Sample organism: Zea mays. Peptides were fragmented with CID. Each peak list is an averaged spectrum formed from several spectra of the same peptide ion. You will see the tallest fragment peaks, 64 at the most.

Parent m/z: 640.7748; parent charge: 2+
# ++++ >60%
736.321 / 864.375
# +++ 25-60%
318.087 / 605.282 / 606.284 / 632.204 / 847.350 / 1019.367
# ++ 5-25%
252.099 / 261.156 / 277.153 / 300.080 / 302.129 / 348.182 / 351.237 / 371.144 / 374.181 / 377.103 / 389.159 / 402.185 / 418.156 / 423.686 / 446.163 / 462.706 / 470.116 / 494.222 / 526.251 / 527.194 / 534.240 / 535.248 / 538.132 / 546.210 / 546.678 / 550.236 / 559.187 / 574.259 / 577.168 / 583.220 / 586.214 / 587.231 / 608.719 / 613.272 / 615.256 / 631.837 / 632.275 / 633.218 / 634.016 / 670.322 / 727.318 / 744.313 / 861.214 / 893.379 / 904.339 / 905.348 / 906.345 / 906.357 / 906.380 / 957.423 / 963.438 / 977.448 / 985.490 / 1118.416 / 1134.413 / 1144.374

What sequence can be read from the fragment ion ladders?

With a charge of 2+, the precursor at m/z 640.7748 amounts to 1279.535 Da as a neutral molecule.

y ladder, read from the C-terminal end, beginning with water plus a proton (19.018):
y? 261.156: +242.138 = a gap that fits E + L/I, or K + N (order open)
y? 348.182: +87.026 = S
y? 534.240: +186.058 = a gap that fits A + D, or E + G (order open)
y? 605.282: +71.042 = A
y? 736.321: +131.039 = M
y? 864.375: +128.054 = Q
y? 963.438: +99.063 = V
Final y -> MH+: 317.10 = a gap that fits M + W (order open)

b ions: N-terminus first, starting mass one proton (1.007):
b? 318.087: +317.080 = unidentified residues
b? 1134.413: +816.326 = unidentified residues
Going from the last b ion to the whole peptide (MH+ minus water): 128.12 = K

Given the precursor mass, the b ion at 1134.413 and the y ion at 261.156 break bonds that are 114.02 apart: unidentified residues

The steps fix [gap 317.080]VQMA[gap 186.058]S[gap 114.02]K, where a mass stands for residues that they leave open.

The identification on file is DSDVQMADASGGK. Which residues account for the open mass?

DSD weighs 317.086, for the gap of 317.080.
DA weighs 186.064, for the gap of 186.058.
GG weighs 114.043, for the gap of 114.02.
Its calculated mass is 1279.535 Da, and the precursor gives 1279.535.

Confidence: 99%
Fragment annotation: y8+ (736.32), y9+ (864.38), b3+ (318.09), y9-NH3+ (847.35), y7+ (605.28), b3-H2O+ (300.08), y4+ (348.18), y3+ (261.16), b12+ (1134.41), y9-H2O++ (423.69), b5-H2O+ (527.19), int. SDV (302.13), y12-H2O++ (574.26), y10+ (963.44), int. QMAD (446.16), y6+ (534.24), y5-NH3+ (402.19)